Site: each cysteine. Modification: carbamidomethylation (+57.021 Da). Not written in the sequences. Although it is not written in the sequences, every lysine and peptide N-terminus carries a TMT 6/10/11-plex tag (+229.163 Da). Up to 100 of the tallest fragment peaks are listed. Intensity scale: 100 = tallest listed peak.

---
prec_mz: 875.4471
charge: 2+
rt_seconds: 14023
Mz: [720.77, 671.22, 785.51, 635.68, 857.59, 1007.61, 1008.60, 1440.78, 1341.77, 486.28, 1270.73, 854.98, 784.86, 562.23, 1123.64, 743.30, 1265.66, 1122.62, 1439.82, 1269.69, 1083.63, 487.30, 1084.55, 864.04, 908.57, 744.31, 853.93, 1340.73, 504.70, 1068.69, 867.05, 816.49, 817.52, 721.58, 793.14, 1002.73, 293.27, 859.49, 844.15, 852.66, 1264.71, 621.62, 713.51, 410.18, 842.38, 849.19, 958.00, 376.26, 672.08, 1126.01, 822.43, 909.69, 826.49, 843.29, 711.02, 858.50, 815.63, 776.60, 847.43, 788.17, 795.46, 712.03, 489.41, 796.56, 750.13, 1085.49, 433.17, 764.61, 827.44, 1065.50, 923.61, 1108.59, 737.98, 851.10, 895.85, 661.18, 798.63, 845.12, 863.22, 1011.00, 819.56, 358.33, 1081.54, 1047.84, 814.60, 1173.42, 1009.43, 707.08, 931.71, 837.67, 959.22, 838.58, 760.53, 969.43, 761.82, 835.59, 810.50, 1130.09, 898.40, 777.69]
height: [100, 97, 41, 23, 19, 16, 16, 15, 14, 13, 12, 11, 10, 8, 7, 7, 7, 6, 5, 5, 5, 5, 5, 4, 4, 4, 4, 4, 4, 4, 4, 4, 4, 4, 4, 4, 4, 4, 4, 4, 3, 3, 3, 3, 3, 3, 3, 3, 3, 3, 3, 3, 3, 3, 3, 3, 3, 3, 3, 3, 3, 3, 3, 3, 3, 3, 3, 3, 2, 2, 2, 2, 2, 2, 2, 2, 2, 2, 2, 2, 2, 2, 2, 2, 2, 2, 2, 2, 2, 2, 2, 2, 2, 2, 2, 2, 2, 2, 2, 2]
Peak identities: 410.18 (y3 +VEY), 743.30 (y6 +DFA), 842.38 (y7 +V), 1264.71 (y11), 358.33 (b1 +Q), 486.28 (b2 +Q), 795.46 (b5 +PPD), 908.57 (b6 +L), 1007.61 (b7 +V), 1122.62 (b8 +D), 1269.69 (b9 +F), 1340.73 (b10 +A), 1439.82 (b11 +V), 487.30 (b2 iso1), 744.31 (y6 iso1), 909.69 (b6 iso1)
Candidate peptides:
1. QQPPDLVDFAVEY: 0.90
Modifications: only the fixed ones
Elemental formula: C78[13C]4H121N16[15N]O25
Calculated mass: 1748.8824 Da
Bond coverage: 9 of 12
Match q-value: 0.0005
Taxon: Rattus norvegicus
Precursor neutral mass: 1748.880 Da
Cleavage: one end was not made by the enzyme

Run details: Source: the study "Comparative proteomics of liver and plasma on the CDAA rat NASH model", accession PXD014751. The sample material stems from Rattus norvegicus. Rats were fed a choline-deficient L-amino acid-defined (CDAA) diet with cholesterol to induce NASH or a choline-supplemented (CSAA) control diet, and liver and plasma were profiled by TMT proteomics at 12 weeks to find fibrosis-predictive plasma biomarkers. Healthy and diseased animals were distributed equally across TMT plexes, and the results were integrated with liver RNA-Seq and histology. Digestion of the proteins employed trypsin. Instrument and fragmentation method: Orbitrap Fusion Lumos, CID. Fragments were measured at unit resolution, so match them within 0.5 m/z.